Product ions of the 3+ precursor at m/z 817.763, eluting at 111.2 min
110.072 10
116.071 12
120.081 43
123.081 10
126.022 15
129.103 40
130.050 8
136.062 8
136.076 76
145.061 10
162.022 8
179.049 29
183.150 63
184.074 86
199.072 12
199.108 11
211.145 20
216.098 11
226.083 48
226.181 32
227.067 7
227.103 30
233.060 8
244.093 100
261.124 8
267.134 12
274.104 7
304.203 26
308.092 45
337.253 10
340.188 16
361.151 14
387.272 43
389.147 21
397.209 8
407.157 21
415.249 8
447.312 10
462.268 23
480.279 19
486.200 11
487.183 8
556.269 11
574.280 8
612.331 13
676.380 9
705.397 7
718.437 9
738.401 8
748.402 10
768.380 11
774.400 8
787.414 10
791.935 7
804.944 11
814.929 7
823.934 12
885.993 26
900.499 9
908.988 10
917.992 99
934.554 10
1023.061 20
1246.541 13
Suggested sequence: ENYPIPELGPNDVLLKM[+15.9949]HSVGI (confidence 0.90)
Elemental formula: C110H175N27O34S; Intensity explained: 40%; Bond coverage: 7 of 21; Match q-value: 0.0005; Stretches of unproven order: E1-N2, P4-I5, P6-E7, G9-L14, K16-I22
Interpreted peaks: immonium H (110.07), immonium Y (136.08), a2 (216.10), b2-H2O (226.08), b2-NH3 (227.07), b2 (244.09), internal IPE (340.19), b3-H2O (389.15), internal PELG (397.21), b3 (407.16), b4-H2O (486.20), b4-NH3 (487.18), y14 2+ (748.40), y7 (787.41), y15 2+ (804.94), y17-CH4SO 2+ (885.99), y8 (900.50), y17-H2O 2+ (908.99), y17 2+ (917.99), y19 2+ (1023.06)

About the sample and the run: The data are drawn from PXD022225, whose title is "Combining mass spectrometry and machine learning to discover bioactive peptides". Sampled organism(s): Mus musculus. Sample details: material: liver; strain: C57BL/KS; genotype: Lepr db/+; health: lean control; time: age 15 weeks. Digestion: none; peptides measured without protease treatment. The spectra were recorded with HCD fragmentation.